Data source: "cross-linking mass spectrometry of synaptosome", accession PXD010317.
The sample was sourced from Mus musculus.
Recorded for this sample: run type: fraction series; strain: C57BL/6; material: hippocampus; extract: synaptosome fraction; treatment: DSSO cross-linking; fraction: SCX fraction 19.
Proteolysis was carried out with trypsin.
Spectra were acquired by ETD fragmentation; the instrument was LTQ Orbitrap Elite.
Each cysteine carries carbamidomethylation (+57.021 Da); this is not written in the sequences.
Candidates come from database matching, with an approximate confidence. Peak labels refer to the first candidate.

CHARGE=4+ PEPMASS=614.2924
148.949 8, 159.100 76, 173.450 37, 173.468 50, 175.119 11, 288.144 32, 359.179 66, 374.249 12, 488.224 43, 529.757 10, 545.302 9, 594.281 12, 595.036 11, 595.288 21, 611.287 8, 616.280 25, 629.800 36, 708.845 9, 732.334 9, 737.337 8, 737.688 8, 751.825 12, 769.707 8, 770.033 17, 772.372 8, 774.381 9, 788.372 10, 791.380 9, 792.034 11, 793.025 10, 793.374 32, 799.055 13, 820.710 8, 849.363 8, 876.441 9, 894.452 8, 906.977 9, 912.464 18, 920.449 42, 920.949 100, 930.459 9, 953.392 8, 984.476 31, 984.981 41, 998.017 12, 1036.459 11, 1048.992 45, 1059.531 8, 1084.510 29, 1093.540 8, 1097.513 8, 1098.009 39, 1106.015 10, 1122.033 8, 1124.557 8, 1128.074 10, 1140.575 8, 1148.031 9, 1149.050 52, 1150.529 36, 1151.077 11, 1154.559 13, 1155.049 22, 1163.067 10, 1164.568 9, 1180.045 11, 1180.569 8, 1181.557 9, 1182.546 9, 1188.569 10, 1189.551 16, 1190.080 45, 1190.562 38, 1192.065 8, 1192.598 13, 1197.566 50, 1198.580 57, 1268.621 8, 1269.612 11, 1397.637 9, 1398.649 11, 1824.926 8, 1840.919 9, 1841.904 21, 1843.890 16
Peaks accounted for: 175.119 = y1 +R, 159.100 = z1 +R, 288.144 = z2 +E, 359.179 = z3 +A, 488.224 = z4 +E, 616.280 = z5 +Q, 772.372 = z6 +R, 529.757 = z9(2+) +AQS, 594.281 = z10(2+) +E, 629.800 = z11(2+) +A, 1097.513 = z18(2+), 769.707 = z19(3+) +L, 1197.566 = c9, 1268.621 = c10 +A, 1397.637 = c11 +E, 920.449 = c15(2+), 984.476 = c16(2+) +Q, 1048.992 = c17(2+) +E, 1084.510 = c18(2+) +A, 1149.050 = c19(2+) +E, 1188.569 = z10+1, 984.981 = c16(2+) iso1, 1398.649 = c11 iso1
Assignment: MLDYEMLQRAEAQSRQEAER 99%
PTMs: none | Formula: C100H164N32O36S2 | Mass error: -0.9 ppm | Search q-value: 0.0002 | Residues whose order the peaks leave open: D3-R9, A12-S14